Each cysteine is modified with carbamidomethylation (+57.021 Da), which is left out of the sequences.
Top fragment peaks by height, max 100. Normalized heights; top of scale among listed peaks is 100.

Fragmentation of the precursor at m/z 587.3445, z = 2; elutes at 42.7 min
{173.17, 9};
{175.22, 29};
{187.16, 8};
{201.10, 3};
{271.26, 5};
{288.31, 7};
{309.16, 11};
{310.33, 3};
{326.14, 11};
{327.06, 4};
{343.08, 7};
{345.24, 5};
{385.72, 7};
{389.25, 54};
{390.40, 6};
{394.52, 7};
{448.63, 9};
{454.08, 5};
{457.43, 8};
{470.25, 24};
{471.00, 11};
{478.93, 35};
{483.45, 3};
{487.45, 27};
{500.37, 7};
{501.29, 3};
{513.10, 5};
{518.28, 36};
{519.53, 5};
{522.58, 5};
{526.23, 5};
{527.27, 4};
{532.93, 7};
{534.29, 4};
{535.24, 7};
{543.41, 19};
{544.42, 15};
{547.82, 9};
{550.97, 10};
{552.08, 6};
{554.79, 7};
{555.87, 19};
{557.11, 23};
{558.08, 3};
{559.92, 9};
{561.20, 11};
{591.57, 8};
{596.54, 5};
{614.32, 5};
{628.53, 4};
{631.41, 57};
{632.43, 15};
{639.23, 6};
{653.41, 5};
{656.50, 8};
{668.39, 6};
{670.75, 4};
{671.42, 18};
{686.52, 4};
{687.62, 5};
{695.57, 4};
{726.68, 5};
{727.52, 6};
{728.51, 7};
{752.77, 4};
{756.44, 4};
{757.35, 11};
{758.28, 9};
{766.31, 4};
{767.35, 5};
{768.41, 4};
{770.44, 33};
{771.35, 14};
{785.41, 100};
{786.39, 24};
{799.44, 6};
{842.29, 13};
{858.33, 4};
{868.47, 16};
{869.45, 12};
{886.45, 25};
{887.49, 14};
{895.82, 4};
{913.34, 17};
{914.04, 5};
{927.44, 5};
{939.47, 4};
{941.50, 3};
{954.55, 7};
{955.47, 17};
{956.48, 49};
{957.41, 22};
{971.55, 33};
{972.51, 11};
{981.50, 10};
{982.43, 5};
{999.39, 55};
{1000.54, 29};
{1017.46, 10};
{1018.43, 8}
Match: SLWRLETLR
Confidence in the match: 99%
Other candidates: none
PTMs: none | Elemental formula: C53H88N16O14 | Precursor mass error: +6.7 ppm | Protein match: Ryanodine receptor 2 (Ryr2, E9Q401) | Residues: 273-281 | Neutral mass: 1172.674 Da
Explained peaks:
785.41 b6+
631.41 y5+
389.25 y3+
956.48 y7-NH3+
518.28 y4+
770.44 y6-NH3+
175.22 y1+
487.45 y7++
886.45 b7+
786.39 b6+ M+1
957.41 y7-NH3+ M+1
543.41 b4+
868.47 b7-H2O+
632.43 y5+ M+1
887.49 b7+ M+1
771.35 y6-NH3+ M+1
981.50 b8-H2O+
173.17 a2+
656.50 b5+
288.31 y2+
390.40 y3+ M+1
614.32 y5-NH3+
767.35 b6-H2O+
526.23 b4-NH3+
271.26 y2-NH3+
982.43 b8-H2O+ M+1
201.10 b2+

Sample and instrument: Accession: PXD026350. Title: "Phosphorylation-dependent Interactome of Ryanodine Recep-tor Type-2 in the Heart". Source species: Mus musculus. Recorded for this sample: material: heart ventricle lysate. Digestion enzyme: trypsin. The spectra come from LTQ Orbitrap Discovery, and fragmentation was by CID. Fragment tolerance: 0.5 m/z.